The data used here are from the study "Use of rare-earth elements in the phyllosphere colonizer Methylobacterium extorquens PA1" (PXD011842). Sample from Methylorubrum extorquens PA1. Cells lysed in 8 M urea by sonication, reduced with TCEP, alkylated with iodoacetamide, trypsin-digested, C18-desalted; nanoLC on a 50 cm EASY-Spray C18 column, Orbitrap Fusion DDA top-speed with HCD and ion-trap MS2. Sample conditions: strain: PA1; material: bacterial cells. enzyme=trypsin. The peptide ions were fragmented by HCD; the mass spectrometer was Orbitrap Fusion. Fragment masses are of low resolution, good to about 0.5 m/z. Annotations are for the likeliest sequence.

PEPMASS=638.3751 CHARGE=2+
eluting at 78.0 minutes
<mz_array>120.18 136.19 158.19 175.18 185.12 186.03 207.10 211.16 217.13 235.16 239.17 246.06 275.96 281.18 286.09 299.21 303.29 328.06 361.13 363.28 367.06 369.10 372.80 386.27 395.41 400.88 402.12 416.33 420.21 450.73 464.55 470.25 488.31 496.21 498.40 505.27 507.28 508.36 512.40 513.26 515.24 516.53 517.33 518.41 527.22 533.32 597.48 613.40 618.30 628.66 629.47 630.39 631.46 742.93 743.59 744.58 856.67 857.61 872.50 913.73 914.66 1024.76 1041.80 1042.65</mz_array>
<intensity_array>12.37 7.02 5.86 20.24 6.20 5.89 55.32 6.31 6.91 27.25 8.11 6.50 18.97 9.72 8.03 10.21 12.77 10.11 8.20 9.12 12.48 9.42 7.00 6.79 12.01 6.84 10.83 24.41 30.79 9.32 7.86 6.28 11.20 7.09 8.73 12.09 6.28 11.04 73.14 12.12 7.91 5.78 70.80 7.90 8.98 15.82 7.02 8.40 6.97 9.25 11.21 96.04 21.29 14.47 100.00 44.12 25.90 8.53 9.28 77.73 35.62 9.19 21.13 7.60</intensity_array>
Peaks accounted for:
| m/z | ion |
|---|---|
| 175.18 | y1 +R |
| 303.29 | y2 +Q |
| 416.33 | y3 +L |
| 517.33 | y4 +T |
| 630.39 | y5 +L |
| 743.59 | y6 +I |
| 856.67 | y7 +L |
| 913.73 | y8 +G |
| 1041.80 | y9 +Q |
| 235.16 | b2 +SF |
| 363.28 | b3 +Q |
| 420.21 | b4 +G |
| 533.32 | b5 +L |
| 158.19 | y1-17 |
| 613.40 | y5-17 |
| 512.40 | y9-18(2+) |
| 217.13 | b2-18 |
| 515.24 | b5-18 |
| 207.10 | a2 |
| 120.18 | imm(F) |
| 518.41 | y4+i |
| 631.46 | y5+i |
| 744.58 | y6+i |
| 857.61 | y7+i |
| 914.66 | y8+i |
| 1042.65 | y9+i |
Potential peptides:
#1 SFQGLILTLQR (99%)
Calculated mass: 1274.7347 Da; Mass error: +0.8 ppm; Share of listed intensity explained: 71%; Protein's organism: Methylorubrum extorquens